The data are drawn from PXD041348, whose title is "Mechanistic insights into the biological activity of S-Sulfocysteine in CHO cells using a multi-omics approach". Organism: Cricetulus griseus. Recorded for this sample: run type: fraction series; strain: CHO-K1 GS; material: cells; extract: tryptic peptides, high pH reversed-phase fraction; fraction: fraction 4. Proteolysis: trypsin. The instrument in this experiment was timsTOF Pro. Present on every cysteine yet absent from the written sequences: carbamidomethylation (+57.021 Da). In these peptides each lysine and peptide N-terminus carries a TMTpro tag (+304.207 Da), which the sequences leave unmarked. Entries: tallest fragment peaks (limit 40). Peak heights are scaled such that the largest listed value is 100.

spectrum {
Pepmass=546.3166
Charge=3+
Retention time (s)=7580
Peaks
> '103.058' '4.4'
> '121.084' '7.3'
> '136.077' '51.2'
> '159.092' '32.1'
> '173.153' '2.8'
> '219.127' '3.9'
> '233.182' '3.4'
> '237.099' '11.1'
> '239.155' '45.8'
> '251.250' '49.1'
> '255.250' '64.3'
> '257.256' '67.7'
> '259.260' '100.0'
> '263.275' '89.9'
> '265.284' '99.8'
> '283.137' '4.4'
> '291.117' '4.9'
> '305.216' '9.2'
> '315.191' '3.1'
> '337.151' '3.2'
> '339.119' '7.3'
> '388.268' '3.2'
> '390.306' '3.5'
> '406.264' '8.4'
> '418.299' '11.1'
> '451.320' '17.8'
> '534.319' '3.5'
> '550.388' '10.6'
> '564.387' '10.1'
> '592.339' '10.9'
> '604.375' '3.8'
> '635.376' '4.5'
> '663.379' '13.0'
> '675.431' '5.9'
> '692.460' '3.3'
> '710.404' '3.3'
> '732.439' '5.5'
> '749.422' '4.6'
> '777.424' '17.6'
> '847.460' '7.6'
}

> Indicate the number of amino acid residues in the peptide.
A total of 8 residues.

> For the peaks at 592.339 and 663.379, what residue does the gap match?
A gap of 71.040 fits alanine (A), residue mass 71.037.

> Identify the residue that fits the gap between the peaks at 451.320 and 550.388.
The gap comes to 99.068. The residue that fits is valine (V), residue mass 99.068.

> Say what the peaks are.
y1 +K (451.32) | y2 +V (550.39) | b1 +T (406.26) | b2 +W (592.34) | b3 +A (663.38) | b4 +N (777.42) | a3 (635.38) | a4 (749.42) | Y immonium (136.08) | W immonium (159.09) | tag ion (305.22)

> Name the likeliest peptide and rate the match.
TWANYFVK
Chance of being right: 0.99

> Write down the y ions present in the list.
y1 and y2.

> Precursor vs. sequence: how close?
Theoretical m/z 546.3163; mass error +0.6 ppm.

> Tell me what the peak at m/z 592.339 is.
Identity of m/z 592.339: b2 - the first 2 residues (TW), charge 1+.